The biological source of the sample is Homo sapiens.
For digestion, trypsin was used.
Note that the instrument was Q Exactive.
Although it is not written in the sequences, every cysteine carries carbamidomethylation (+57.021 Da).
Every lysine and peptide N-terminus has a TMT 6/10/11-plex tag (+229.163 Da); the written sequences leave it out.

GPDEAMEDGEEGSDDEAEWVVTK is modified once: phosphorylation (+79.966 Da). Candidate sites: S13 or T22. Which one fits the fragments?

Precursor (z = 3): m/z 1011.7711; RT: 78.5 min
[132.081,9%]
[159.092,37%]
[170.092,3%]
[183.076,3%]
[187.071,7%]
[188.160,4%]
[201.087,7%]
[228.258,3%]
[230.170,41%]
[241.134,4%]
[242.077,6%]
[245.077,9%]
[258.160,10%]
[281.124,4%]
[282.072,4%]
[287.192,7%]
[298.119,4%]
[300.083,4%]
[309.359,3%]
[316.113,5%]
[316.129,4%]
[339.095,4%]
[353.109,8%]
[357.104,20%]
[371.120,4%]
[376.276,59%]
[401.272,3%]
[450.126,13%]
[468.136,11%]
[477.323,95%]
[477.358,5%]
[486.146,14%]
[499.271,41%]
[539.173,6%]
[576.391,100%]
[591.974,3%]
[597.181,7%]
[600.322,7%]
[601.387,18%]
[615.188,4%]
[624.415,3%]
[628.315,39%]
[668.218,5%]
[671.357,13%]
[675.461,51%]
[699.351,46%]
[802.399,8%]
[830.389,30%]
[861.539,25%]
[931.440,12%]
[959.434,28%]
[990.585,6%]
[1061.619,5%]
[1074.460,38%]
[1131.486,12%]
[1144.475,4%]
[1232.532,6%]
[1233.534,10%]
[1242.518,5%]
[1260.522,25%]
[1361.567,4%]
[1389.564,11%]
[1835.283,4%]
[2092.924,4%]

The modification resides on S13; written in full, GPDEAMEDGEEGS[Phospho]DDEAEWVVTK. Supporting ion data: y2 at 477.323, y3 at 576.391 and y4 at 675.461. Fit: S13, not T22.

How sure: 99%
Annotated peaks: 159.092 (W immonium); 183.076 (internal EA-H2O); 187.071 (internal GE); 201.087 (internal EA); 230.170 (cleaved tag); 245.077 (internal DE); 287.192 (b1); 298.119 (internal EW-H2O); 316.113 (internal DEA); 316.129 (internal EW); 376.276 (y1); 477.323 (y2); 499.271 (b3); 576.391 (y3); 600.322 (a4); 628.315 (b4); 671.357 (a5); 675.461 (y4); 699.351 (b5); 802.399 (a6); 830.389 (b6); 861.539 (y5); 931.440 (y15-H3PO4++); 959.434 (b7); 990.585 (y6); 1061.619 (y7); 1074.460 (b8); 1131.486 (b9); 1232.532 (a10); 1233.534 (a10 iso1); 1242.518 (b10-H2O); 1260.522 (b10); 1361.567 (a11); 1389.564 (b11)